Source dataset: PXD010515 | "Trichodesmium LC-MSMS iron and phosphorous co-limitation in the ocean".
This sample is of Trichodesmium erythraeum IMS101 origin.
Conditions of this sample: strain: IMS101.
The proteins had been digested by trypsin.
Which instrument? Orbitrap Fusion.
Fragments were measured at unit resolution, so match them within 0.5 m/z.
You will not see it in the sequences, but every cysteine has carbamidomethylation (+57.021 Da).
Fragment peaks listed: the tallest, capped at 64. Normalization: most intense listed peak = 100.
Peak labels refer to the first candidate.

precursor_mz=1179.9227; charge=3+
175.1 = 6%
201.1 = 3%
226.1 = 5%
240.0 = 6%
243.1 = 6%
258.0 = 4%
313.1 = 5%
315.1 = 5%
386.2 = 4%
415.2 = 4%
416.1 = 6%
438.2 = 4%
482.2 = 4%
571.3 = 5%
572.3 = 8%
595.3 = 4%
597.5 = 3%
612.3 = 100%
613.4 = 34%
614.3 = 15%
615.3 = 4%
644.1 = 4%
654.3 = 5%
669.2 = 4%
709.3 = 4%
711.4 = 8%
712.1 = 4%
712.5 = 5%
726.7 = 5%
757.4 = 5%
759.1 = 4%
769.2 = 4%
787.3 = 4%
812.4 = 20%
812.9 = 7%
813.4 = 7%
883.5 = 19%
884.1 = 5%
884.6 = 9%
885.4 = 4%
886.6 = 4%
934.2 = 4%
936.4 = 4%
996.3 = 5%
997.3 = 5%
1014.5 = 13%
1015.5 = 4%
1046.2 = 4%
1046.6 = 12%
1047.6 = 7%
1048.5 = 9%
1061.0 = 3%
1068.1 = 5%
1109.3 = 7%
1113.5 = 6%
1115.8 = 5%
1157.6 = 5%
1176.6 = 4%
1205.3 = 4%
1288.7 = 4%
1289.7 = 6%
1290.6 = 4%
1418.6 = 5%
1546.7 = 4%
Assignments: 175.1 is y1; 612.3 is y5; 711.4 is y6; 812.4 is y7; 883.5 is y8; 1046.6 is y9; 1288.7 is y11; 709.3 is y12^2+; 1546.7 is y13; 258.0 is b2; 571.3 is b5; 787.3 is b7; 1014.5 is b9; 1113.5 is b10; 1061.0 is b19^2+; 595.3 is y5-17; 1157.6 is y10-17; 240.0 is b2-18; 482.2 is b4-18; 654.3 is b6-18; 769.2 is b7-18; 613.4 is y5 13C; 1015.5 is b9 13C; 1047.6 is y9 13C
Top hit: EQLEATDKVVFSCVSINAEENQYATVPQIVR 90%
PTMs: only the fixed ones
Calculated monoisotopic mass: 3536.7457 Da
Intensity explained: 58%
Bond coverage: 14 of 30
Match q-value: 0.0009
Protein match: Uncharacterized protein (Tery_2900, Q110K6)
Location: 30-60
Specificity: one end was not made by the enzyme
Residues the ladder does not order: E1-Q2, L3-A5, T6-D7, K8-V9, F11-A18, N21-Q22, P27-V30